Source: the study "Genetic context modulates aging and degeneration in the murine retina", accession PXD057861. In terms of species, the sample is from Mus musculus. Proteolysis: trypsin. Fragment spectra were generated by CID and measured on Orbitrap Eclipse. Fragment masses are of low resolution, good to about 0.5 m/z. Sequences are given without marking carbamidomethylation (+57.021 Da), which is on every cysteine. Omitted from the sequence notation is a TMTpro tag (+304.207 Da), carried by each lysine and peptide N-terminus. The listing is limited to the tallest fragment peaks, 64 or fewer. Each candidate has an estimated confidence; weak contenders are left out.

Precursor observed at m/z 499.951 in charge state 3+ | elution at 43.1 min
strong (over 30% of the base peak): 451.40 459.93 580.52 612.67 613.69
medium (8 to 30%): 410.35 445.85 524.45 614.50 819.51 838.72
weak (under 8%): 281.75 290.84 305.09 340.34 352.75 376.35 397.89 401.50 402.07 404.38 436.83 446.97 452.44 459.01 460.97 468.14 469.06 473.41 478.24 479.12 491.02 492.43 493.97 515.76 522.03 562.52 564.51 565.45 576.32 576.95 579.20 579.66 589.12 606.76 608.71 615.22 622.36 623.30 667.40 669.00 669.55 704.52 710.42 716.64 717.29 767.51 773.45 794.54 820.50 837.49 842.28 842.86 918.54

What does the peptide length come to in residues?
It has 8 residues.

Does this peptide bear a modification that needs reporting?
None.

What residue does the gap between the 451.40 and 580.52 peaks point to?
The two peaks differ by 129.12; this matches glutamate (E), residue mass 129.04.

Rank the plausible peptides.
- AAEQDVEK (firm)

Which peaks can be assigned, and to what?
* 451.40 = y1
* 580.52 = y2
* 290.84 = y2 2+
* 340.34 = y3 2+
* 794.54 = y4
* 397.89 = y4 2+
* 576.32 = b3
* 704.52 = b4
* 352.75 = b4 2+
* 819.51 = b5
* 410.35 = b5 2+
* 918.54 = b6
* 459.93 = b6 2+
* 524.45 = b7 2+
* 452.44 = y1 iso1
* 820.50 = b5 iso1